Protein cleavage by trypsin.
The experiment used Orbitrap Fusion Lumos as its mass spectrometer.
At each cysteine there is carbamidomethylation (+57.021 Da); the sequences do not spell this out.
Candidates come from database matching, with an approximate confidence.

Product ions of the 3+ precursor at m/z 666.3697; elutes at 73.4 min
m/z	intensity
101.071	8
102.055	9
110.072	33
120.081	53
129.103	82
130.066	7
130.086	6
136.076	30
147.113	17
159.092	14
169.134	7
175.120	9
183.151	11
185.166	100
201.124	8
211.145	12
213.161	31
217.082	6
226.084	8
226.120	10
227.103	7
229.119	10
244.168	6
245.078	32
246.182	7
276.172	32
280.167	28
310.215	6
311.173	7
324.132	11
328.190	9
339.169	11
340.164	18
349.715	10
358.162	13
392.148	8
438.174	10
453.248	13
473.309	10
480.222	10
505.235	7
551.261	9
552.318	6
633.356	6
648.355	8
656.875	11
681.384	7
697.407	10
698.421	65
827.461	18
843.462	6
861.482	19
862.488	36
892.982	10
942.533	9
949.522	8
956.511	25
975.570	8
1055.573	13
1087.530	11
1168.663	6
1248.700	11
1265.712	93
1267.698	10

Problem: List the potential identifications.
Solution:
* VLDEFKPLVEEPQNLVK	99%

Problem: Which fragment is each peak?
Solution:
101.07 → imm Q
102.06 → imm E
120.08 → imm F
129.10 → y1-H2O
130.09 → y1-NH3
147.11 → y1
183.15 → int PL-CO
185.17 → a2
201.12 → int LD-CO
211.15 → int PL
213.16 → b2
217.08 → int DE-CO
226.12 → int PQ
227.10 → int EP
229.12 → int LD
245.08 → int DE
246.18 → y2
276.17 → int FK
310.22 → int PLV
328.19 → b3
340.16 → int PQN
349.72 → y6++
358.16 → int LDE
392.15 → int DEF
453.25 → int PQNL
473.31 → y4
505.24 → int LDEF
552.32 → int PQNLV
633.36 → y11++
697.41 → y12++
698.42 → y6
827.46 → y7
892.98 → y15++
942.53 → b8
949.52 → y16++
956.51 → y8
1055.57 → y9
1168.66 → y10
1248.70 → y11-NH3
1265.71 → y11

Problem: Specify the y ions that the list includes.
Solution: y1, y2, y4, y6, y7, y8, y9, y10, y11, y12, y15 and y16.

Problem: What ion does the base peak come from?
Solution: The peak at m/z 185.166 comes from a2, that is, the first 2 residues (VL), charge 1+, minus CO.